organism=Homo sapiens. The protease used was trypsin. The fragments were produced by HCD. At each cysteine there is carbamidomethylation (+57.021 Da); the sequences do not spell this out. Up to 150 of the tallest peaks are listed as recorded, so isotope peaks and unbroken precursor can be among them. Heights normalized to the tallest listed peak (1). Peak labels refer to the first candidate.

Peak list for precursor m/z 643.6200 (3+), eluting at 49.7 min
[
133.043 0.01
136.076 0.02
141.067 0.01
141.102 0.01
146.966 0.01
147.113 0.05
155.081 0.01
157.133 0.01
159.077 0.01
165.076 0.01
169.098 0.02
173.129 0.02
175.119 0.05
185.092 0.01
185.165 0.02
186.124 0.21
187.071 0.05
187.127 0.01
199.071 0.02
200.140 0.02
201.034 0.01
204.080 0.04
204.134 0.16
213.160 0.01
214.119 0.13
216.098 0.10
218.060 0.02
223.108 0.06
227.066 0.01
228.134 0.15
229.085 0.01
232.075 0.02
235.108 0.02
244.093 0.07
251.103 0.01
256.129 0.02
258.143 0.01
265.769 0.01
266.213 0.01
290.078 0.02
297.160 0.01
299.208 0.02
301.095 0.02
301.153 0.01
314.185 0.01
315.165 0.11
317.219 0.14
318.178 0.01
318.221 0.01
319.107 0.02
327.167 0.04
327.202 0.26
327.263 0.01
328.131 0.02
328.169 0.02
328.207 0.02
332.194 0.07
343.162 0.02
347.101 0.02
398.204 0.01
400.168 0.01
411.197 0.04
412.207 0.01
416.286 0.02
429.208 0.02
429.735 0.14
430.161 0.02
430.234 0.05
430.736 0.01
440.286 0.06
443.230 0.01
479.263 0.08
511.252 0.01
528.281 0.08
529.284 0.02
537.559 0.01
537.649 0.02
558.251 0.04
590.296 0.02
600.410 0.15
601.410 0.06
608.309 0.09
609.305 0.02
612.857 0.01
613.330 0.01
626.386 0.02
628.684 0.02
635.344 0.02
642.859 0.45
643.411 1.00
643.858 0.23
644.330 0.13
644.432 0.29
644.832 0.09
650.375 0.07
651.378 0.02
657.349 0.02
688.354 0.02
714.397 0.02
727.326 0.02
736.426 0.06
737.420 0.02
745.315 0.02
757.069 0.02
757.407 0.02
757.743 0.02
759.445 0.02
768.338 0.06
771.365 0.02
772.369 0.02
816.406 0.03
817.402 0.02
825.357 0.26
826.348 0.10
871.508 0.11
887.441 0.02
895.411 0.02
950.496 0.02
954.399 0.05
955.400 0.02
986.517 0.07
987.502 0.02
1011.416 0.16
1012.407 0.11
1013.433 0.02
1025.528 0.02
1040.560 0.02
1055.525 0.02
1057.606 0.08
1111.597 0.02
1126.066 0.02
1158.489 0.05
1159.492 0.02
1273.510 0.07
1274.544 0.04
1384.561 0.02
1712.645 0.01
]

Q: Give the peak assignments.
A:
147.11  y1 +K
204.13  y2 +G
332.19  y3 +Q
479.26  y4 +F
608.31  y5 +E
768.34  y6 +C
825.36  y7 +G
954.40  y8 +E
1011.42  y9 +G
1158.49  y10 +F
1273.51  y11 +D
214.12  b2 +NV
301.15  b3 +S
429.21  b4 +Q
528.28  b5 +V
771.37  b7 +QD
314.19  y3-H2O
315.17  y3-NH3
590.30  y5-H2O
1384.56  y12-NH3
411.20  b4-H2O
511.25  b5-NH3
186.12  a2
244.09  int. GEG
343.16  int. VQD
347.10  int. EGC
133.04  immonium C(cam)
187.13  a2 M+1
529.28  b5 M+1
772.37  b7 M+1
955.40  y8 M+1
1159.49  y10 M+1

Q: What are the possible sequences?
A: NVSQVQDFGEGCEFQGK
Certainty: 99%

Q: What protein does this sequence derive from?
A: Zinc finger protein with KRAB and SCAN domains 5 (ZKSCAN5, Q9Y2L8), residues 493 to 509.

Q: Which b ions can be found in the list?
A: b2, b3, b4, b5 and b7.

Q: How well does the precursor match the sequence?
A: The expected m/z is 643.6196, making the error +0.6 ppm.